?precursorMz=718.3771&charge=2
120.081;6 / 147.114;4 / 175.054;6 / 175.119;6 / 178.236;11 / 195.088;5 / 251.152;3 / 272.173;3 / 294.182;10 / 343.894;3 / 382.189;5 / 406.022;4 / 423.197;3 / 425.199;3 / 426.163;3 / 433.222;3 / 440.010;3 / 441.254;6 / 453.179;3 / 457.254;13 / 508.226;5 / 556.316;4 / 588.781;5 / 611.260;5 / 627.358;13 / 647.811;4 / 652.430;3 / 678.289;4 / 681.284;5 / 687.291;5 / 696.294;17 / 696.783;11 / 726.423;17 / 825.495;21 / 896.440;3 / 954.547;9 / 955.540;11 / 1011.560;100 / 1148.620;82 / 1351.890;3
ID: [Carbamyl]-MLHGEVVAVGPGAR (highly likely, 90%)
Modifications: carbamylation on the N-terminus; Intensity explained: 67%; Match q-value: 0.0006; Organism: Trichoplusia ni; Order not shown by the fragments: G10-A13
Peak labels: 175.054 = b1, 175.119 = y1, 195.088 = int(HG), 251.152 = int(LH), 423.197 = int(HGEV), 425.199 = b3, 457.254 = y5, 556.316 = y6, 611.260 = b5, 627.358 = y7, 726.423 = y8, 825.495 = y9, 954.547 = y10, 1011.560 = y11, 1148.620 = y12

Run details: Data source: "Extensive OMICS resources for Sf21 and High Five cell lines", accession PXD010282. Species in the dataset: Spodoptera frugiperda and Trichoplusia ni. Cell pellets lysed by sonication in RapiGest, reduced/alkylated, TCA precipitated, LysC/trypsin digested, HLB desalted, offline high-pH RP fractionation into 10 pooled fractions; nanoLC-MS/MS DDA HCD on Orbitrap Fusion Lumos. Sample details: strain: High Five; material: cells; extract: tryptic peptides, high pH reversed-phase prefractionated; method: MaxQuant Andromeda peak list, HCD FTMS. Enzymatic digestion was performed using trypsin. Note that fragments of known charge are reported as if singly charged.